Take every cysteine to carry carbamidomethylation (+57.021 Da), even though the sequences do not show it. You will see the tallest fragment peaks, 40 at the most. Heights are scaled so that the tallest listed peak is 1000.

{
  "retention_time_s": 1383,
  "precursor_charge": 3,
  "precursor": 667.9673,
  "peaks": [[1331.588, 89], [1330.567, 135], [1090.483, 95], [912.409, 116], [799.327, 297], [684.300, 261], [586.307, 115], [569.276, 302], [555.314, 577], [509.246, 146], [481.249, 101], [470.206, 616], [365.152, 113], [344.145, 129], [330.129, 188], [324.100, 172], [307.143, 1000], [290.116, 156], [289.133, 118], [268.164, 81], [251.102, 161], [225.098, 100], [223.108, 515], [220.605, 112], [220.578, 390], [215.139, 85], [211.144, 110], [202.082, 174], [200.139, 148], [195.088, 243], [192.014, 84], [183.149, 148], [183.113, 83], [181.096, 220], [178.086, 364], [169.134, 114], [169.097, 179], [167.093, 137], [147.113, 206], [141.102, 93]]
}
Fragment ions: 147.113 y1, 307.143 y2, 470.206 y3, 569.276 y4, 684.300 y5, 799.327 y6, 912.409 y7, 251.102 b2, 1090.483 b10, 289.133 y2-H2O, 290.116 y2-NH3, 223.108 a2, 167.093 GH-CO internal, 195.088 GH internal, 202.082 SN internal, 225.098 HS internal, 324.100 YC internal, 330.129 DDV internal, 344.145 LDD internal
Assignment: YSNIGHSTTELDDVYCK
Probability correct: 99%
Modifications: only the fixed ones | Precursor error: +0.7 ppm | Cleavages seen: 8 of 16 | Protein match: Serine/threonine protein kinase VPS15, putative (PF3D7_0823000, Q8IB64) | Position in protein: 6-22

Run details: Sample species: Plasmodium falciparum 3D7. The digestion used trypsin. Fragment spectra were generated by HCD and measured on Q Exactive HF.